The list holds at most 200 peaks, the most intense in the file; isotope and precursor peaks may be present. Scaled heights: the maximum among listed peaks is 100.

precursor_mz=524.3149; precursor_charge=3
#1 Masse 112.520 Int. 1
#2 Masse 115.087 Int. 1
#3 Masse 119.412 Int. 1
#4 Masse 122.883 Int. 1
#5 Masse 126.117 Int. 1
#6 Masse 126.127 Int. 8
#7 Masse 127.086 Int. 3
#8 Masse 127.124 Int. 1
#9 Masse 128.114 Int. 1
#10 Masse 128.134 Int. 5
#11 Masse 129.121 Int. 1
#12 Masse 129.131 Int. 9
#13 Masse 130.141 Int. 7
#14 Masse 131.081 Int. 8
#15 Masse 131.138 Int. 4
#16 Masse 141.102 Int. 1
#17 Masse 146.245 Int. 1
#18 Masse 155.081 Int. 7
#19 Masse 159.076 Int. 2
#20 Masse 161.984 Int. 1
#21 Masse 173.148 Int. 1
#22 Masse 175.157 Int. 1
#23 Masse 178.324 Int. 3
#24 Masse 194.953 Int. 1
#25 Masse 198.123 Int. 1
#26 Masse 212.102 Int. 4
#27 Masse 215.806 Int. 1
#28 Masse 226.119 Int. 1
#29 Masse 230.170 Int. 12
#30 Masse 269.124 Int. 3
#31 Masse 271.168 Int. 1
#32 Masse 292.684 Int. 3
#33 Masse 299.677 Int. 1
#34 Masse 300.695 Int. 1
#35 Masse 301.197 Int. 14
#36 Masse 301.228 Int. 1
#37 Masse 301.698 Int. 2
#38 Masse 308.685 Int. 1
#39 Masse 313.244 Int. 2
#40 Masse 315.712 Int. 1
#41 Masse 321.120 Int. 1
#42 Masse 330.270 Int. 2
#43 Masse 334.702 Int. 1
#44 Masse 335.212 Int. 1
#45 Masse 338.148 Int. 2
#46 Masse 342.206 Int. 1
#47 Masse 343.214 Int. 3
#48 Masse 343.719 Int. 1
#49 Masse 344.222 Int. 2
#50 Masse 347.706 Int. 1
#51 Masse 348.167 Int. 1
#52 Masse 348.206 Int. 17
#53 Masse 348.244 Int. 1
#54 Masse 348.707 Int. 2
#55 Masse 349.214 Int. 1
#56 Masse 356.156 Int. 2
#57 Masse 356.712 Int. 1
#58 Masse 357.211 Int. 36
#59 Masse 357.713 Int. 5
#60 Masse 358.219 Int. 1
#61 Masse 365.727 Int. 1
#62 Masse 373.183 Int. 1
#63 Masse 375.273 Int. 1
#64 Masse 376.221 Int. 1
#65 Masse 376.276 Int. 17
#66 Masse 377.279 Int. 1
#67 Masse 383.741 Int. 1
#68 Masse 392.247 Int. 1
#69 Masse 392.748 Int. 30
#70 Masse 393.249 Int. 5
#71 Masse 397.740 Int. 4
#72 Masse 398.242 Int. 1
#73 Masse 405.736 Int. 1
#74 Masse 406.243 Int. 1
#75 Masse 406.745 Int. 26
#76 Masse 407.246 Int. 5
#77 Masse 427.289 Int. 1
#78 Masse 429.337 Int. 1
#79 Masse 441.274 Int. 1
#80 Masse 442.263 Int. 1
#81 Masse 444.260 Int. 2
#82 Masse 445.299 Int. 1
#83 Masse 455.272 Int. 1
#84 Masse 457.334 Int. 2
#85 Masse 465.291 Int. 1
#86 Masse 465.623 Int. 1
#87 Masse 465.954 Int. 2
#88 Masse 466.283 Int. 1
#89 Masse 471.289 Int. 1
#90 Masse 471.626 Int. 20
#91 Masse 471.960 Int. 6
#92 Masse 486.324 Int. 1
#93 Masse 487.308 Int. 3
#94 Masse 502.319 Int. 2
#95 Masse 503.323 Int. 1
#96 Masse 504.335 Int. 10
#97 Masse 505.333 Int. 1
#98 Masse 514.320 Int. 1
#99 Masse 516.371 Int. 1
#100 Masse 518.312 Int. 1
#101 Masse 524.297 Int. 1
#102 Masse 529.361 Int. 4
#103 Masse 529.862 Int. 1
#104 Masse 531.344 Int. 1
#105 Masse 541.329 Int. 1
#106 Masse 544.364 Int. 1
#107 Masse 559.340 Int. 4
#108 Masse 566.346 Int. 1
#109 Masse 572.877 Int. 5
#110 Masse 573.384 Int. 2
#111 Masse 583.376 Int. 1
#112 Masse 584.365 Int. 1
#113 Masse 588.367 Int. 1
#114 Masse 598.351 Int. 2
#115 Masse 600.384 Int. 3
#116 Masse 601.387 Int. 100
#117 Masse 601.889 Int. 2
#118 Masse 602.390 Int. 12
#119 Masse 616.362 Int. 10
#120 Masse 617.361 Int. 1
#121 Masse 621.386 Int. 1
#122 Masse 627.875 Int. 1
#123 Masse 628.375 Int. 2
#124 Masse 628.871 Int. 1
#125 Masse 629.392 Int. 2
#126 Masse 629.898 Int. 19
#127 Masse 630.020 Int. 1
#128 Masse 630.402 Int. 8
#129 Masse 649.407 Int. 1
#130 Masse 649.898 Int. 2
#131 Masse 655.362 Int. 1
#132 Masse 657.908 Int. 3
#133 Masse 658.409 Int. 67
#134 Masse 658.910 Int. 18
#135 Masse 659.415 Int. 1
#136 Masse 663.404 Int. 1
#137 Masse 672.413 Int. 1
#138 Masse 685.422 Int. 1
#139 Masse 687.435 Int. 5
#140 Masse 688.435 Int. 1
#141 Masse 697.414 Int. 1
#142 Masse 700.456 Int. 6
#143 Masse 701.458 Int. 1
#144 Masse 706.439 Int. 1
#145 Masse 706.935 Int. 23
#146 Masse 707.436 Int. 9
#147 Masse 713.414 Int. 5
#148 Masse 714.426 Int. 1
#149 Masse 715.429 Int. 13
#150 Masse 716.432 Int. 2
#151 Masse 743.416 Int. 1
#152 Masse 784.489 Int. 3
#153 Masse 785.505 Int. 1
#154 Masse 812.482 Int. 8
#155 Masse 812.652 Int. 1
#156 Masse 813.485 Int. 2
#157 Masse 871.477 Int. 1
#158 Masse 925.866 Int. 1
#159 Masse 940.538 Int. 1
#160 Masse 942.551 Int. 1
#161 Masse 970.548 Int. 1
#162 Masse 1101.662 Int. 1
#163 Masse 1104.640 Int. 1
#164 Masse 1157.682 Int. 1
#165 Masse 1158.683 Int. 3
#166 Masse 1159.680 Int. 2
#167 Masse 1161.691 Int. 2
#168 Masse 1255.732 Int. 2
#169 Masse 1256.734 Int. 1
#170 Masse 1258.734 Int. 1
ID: SAPGGGSK[+229.1629]VPQK[+229.1629] (99%)
PTMs: a TMT 6/10/11-plex tag on K8 and a TMT 6/10/11-plex tag on K12
Monoisotopic mass: 1569.9244 Da
Error: -1.0 ppm
Bond coverage: 9 of 11
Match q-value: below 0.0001
Protein match: Nucleophosmin (NPM1, P06748)
Position in protein: 143-154
Taxon: Homo sapiens
Observed mass: 1569.923 Da
Fragment assignments:
126.117	reporter
126.127	reporter
127.086	int(PG-CO)
127.124	reporter
128.134	reporter
129.131	reporter
130.141	reporter
131.138	reporter
155.081	int(PG)
159.076	b2
198.123	int(PQ-CO)
212.102	int(PGG)
226.119	int(PQ)
230.170	tag ion
269.124	int(PGGG)
292.684	y3-NH3++
301.197	y3++
301.698	y3++ 13C
356.156	int(PGGGS)
376.276	y1
377.279	y1 13C
427.289	int(SK[+229.1629]-H2O)
429.337	int(K[+229.1629]V-CO)
445.299	int(SK[+229.1629])
457.334	int(K[+229.1629]V)
471.626	y10+++
471.960	y10+++ 13C
486.324	y2-H2O
487.308	y2-NH3
502.319	int(GSK[+229.1629])
503.323	int(GSK[+229.1629]) 13C
504.335	y2
518.312	precursor-H2O+++
529.361	y5++
529.862	y5++ 13C
544.364	int(SK[+229.1629]V)
559.340	int(GGSK[+229.1629])
572.877	y6++
573.384	y6++ 13C
583.376	y3-H2O
584.365	y3-NH3
601.387	y3
602.390	y3 13C
621.386	y8-NH3++
629.898	y8++
630.402	y8++ 13C
649.407	y9-H2O++
649.898	y9-NH3++
658.409	y9++
658.910	y9++ 13C
659.415	y9++ 13C2
700.456	y4
701.458	y4 13C
706.935	y10++
707.436	y10++ 13C
713.414	int(PGGGSK[+229.1629])
871.477	b8
942.551	a9
970.548	b9

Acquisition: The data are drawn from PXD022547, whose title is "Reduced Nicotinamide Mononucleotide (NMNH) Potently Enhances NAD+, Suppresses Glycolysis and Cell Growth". Sample origin: Homo sapiens. The sample: material: cultured cells. The protein sample was treated with trypsin for digestion. Acquisition: HCD on Orbitrap Fusion Lumos.